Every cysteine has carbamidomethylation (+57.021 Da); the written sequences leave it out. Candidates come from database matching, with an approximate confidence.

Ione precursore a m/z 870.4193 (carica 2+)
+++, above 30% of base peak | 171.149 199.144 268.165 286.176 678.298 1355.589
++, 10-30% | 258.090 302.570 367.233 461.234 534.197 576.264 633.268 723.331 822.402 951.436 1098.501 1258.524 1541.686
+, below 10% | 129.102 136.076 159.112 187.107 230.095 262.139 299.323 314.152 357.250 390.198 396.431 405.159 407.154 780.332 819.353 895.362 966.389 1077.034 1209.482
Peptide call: VVSVPCFEVFDAQDK
P(correct): 0.99
Runners-up: none close
PTMs: only the fixed ones
Theoretical neutral mass: 1738.8236 Da
Error: +0.2 ppm
Bonds covered: 12 of 14
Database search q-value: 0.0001
Observed mass: 1738.824 Da
Peaks accounted for:
  1355.589 y11
  268.165 b3-H2O
  199.144 b2
  678.298 y11 2+
  286.176 b3
  171.149 a2
  1098.501 y9
  723.331 y6
  258.090 int PC
  534.197 int PCFE
  822.402 y7
  461.234 y4
  367.233 b4-H2O
  633.268 int PCFEV
  1258.524 y10
  576.264 y5
  1541.686 y13
  951.436 y8
  159.112 int VS-CO
  230.095 int PC-CO
  780.332 int PCFEVF
  262.139 y2
  390.198 y3
  187.107 int VS
  405.159 int PCF
  129.102 y1-H2O

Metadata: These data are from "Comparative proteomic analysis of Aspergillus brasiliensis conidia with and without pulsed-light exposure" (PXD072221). Sample source (organism): Aspergillus brasiliensis CBS 101740. Sample details: strain: CBS 101740; material: conidia; treatment: untreated control; dose: 0 J/cm2. Cleaved with trypsin. MS used: Q Exactive HF.